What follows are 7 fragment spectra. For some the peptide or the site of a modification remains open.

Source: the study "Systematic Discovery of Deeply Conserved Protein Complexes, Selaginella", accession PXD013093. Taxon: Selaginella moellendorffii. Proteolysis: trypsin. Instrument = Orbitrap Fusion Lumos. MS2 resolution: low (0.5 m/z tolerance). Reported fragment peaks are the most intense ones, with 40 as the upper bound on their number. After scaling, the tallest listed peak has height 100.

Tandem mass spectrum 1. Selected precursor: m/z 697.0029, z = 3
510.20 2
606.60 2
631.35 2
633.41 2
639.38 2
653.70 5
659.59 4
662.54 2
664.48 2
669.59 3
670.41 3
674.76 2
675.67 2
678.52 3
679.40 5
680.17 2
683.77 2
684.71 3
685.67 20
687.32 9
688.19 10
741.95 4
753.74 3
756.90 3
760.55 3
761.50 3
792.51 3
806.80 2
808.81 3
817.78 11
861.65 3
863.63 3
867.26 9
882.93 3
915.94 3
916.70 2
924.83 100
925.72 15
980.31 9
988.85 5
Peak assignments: 817.78 -> y14^2+ | 867.26 -> y15^2+ +V | 924.83 -> y16^2+ +D | 687.32 -> y12-17^2+ or y12-18^2+
Candidate peptides:
* LQDVQDELEKVNEEASDK - confident
Chemical formula: C86H141N23O37
Calculated monoisotopic mass: 2087.9859 Da
Bonds covered: 3 of 17
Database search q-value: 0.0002

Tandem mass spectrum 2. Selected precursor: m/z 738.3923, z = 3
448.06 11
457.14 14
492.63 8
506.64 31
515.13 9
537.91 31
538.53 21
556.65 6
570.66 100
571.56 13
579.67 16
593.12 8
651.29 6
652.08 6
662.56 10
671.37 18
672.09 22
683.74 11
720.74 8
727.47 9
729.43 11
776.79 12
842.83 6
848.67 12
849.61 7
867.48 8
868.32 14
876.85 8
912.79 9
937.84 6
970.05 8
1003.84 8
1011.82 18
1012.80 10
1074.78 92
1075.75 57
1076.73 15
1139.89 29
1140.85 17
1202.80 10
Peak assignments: 662.56 -> y5 | 848.67 -> y6 +W | 1074.78 -> y8 +PE | 537.91 -> y8^2+ | 1202.80 -> y9 +Q | 842.83 -> y14^2+ | 912.79 -> b9 | 457.14 -> b9^2+ | 1011.82 -> b10 +V | 506.64 -> b10^2+ | 1139.89 -> b11 +Q | 570.66 -> b11^2+ | 683.74 -> b13^2+ +PE | 776.79 -> b14^2+ +W | 876.85 -> b16^2+ +SL | 593.12 -> y9-18^2+ | 448.06 -> b9-18^2+ | 849.61 -> y6 iso1 | 1012.80 -> b10 iso1 | 1075.75 -> y8 iso1 | 1140.85 -> b11 iso1
Candidate peptides:
* AHAIHPITAVQPEWSLWTR - fairly confident
Chemical formula: C103H153N29O26
Calculated monoisotopic mass: 2212.1542 Da
Bonds covered: 7 of 18
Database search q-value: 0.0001

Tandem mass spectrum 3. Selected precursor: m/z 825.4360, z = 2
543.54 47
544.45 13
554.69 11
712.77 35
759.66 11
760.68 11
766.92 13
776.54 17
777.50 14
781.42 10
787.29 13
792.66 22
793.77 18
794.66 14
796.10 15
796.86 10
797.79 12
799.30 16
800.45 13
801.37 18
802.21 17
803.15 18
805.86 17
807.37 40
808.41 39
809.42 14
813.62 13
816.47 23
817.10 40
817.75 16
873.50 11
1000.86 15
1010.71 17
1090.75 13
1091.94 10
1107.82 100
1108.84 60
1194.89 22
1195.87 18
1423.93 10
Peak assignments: 759.66 -> y7 | 873.50 -> y8 +N | 1010.71 -> y9 +H | 1107.82 -> y10 +P | 1194.89 -> y11 +S | 1423.93 -> y14 +GAT | 712.77 -> y14^2+ | 543.54 -> y5 or b6 | 554.69 -> y10^2+ or b11^2+ | 1090.75 -> b11-17 or y10-17 | 816.47 -> p-18^2+ | 1108.84 -> y10 iso1 | 1195.87 -> y11 iso1
Candidate peptides:
* LIGATSPHNSEPGTIR - fairly confident
Chemical formula: C70H116N22O24
Calculated monoisotopic mass: 1648.8533 Da
Bonds covered: 6 of 15
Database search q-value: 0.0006

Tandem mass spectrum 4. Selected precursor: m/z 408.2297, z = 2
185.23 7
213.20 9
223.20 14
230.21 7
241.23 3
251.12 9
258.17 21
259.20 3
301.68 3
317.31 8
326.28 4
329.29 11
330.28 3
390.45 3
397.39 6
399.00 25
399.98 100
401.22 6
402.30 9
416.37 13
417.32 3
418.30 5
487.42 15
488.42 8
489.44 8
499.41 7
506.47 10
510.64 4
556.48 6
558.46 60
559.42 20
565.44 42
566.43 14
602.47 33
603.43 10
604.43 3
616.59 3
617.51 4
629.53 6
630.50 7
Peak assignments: 317.31 -> y3 +AAR | 416.37 -> y4 +V | 487.42 -> y5 +A | 558.46 -> y6 +A | 629.53 -> y7 +A | 258.17 -> b2 +WA | 329.29 -> b3 +A | 499.41 -> b5 +AV | 230.21 -> a2 | 417.32 -> y4 iso1 | 559.42 -> y6 iso1
Candidate peptides:
* WAAAVAAR - confident
Chemical formula: C37H58N12O9
Calculated monoisotopic mass: 814.4450 Da
Bonds covered: 5 of 7
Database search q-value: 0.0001

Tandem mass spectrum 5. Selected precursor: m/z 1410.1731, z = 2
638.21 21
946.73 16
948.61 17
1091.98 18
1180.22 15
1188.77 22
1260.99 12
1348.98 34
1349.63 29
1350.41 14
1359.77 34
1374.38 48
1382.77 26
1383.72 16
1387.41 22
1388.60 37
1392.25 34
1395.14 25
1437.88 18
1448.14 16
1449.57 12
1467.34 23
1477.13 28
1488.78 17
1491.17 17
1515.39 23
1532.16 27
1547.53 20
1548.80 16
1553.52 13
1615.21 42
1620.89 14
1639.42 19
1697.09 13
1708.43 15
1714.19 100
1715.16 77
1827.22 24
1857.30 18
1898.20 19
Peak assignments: 1188.77 -> y10 | 1488.78 -> y14 | 1714.19 -> y17 +PAG | 1827.22 -> y18 +L | 1898.20 -> y19 +A | 1091.98 -> y22^2+ +NAV | 638.21 -> b7 | 1388.60 -> b16 | 1697.09 -> y17-17 | 1715.16 -> y17 iso1
Candidate peptides:
* GGSTGYDNAVALPAGGAGDEEELGKENLK - fairly confident
Chemical formula: C118H187N33O47
Calculated monoisotopic mass: 2818.3257 Da
Bonds covered: 7 of 28
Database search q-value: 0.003

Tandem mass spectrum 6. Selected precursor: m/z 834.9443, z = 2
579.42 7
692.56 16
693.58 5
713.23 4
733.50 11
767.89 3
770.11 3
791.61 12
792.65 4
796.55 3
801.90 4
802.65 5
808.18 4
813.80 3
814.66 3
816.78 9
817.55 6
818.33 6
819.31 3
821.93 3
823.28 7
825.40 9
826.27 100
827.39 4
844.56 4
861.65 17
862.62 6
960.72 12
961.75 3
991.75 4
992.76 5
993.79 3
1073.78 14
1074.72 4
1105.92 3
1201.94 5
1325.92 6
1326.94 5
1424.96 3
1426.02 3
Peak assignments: 733.50 -> y6 | 861.65 -> y7 +Q | 960.72 -> y8 +V | 1073.78 -> y9 +L | 1201.94 -> y10 +Q | 844.56 -> y7-17 | 579.42 -> b5-17 | 692.56 -> b6-17 | 791.61 -> b7-17 | 826.27 -> p-18^2+ | 693.58 -> b6-17 iso1 | 792.65 -> b7-17 iso1 | 862.62 -> y7 iso1 | 961.75 -> y8 iso1 | 1074.72 -> y9 iso1
Candidate peptides:
* QPELQLVQSQEEIK - fairly confident
Chemical formula: C72H121N19O26
Calculated monoisotopic mass: 1667.8730 Da
Bonds covered: 5 of 13
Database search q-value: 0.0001

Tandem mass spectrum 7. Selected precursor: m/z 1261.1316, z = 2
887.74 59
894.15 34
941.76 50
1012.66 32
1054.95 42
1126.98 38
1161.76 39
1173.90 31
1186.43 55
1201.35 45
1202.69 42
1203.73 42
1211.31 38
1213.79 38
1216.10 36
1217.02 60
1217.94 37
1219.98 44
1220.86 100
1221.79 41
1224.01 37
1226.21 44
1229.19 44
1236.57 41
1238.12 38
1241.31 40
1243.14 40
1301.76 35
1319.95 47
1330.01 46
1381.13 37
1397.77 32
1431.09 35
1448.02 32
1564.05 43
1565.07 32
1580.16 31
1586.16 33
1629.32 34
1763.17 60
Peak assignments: 1220.86 -> y11 | 1319.95 -> y12 +V | 1448.02 -> y13 +Q | 1763.17 -> y16 +SDL | 1301.76 -> b12 | 1221.79 -> y11 iso1
Candidate peptides:
* ISM(+15.99)LQAVSDLQVGDEQETFGIPK - tentative